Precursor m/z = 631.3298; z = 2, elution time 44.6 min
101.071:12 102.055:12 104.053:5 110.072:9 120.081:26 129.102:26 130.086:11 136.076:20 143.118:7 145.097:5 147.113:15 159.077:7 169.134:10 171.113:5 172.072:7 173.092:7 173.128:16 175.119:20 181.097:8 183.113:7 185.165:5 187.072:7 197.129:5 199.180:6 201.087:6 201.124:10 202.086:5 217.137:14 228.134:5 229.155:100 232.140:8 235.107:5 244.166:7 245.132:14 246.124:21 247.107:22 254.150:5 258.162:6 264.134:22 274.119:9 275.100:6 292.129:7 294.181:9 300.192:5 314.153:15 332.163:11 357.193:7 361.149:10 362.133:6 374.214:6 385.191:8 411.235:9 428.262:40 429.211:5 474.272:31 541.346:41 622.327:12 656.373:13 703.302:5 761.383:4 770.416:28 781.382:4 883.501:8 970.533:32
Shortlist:
1) QYSINDLPVGR: 99%
Bond coverage: 8 of 10; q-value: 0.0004; Protein match: Thioredoxin-dependent peroxide reductase, mitochondrial (Prx3, Q9VEJ0); Location: 174-184; Observed mass: 1260.645 Da; Stretches of unproven order: Q1-Y2, P8-V9
What each peak is: a1 = 101.071 | imm(Y) = 136.076 | y1 = 175.119 | y2 = 232.140 | int(PVG) = 254.150 | a2 = 264.134 | b2-H2O = 274.119 | b2-NH3 = 275.100 | b2 = 292.129 | b3-H2O = 361.149 | b3-NH3 = 362.133 | y4-NH3 = 411.235 | y4 = 428.262 | y5 = 541.346 | p-H2O^2 = 622.327 | y6 = 656.373 | b6-H2O = 703.302 | y7 = 770.416 | y8 = 883.501 | y9 = 970.533

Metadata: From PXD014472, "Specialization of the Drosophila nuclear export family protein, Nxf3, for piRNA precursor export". The biological source of the sample is Drosophila melanogaster. Ovaries from about 100 w1118 flies lysed in RIPA buffer, Nxf3 immunoprecipitated with an antibody on protein A/G magnetic beads, trypsin-digested on beads, analysed on a Q Exactive HF and searched with SequestHT in Proteome Discoverer 2.2. Sample conditions: strain: w1118; material: ovary; genotype: wild type (control); time: 3-5 days old; treatment: Nxf3 immunoprecipitation; extract: anti-Nxf3 immunoprecipitate, on-bead trypsin digest. Protease: trypsin. The measurements used Q Exactive HF as the mass spectrometer and HCD for fragmentation.